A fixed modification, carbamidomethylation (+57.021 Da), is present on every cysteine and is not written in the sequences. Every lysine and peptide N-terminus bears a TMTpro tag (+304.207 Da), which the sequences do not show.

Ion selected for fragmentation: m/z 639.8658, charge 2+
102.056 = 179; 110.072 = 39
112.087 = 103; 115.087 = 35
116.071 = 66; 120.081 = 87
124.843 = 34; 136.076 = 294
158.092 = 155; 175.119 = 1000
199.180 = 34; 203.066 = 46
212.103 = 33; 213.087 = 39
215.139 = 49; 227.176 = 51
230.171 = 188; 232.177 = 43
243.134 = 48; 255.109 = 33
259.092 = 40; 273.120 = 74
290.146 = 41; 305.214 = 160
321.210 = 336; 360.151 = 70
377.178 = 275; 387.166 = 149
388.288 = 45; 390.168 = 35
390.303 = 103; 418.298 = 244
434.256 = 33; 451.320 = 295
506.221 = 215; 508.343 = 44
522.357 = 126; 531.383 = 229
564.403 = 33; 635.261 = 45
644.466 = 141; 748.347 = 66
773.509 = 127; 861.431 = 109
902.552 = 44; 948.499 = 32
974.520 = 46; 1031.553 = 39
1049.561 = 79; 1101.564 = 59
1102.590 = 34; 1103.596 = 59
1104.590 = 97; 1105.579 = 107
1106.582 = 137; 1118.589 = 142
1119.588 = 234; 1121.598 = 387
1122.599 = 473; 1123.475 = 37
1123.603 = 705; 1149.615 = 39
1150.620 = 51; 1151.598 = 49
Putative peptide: LLLEESDR
P(correct): 99%
PTMs: only the fixed ones
Formula: C49[13C]7H96N12[15N]2O19
Bonds covered: 7 of 7
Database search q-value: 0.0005
Neutral mass: 1277.717 Da
Order not shown by the fragments: none
Matched peaks: 175.12 [y1], 290.15 [y2], 377.18 [y3], 506.22 [y4], 635.26 [y5], 748.35 [y6], 861.43 [y7], 418.30 [b1], 531.38 [b2], 644.47 [b3], 773.51 [b4], 902.55 [b5], 158.09 [y1-17], 273.12 [y2-17], 360.15 [y3-17], 390.30 [a1], 102.06 [Imm-E], 112.09 [Imm-R-17], 305.21 [tag ion]

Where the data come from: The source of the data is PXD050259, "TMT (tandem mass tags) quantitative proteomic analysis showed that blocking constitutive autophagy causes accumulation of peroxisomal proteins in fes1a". Species: Arabidopsis thaliana. Recorded for this sample: material: seedlings; medium: MS solid medium. Digestion: trypsin. Tandem mass spectra were obtained on Q Exactive HF by means of HCD fragmentation.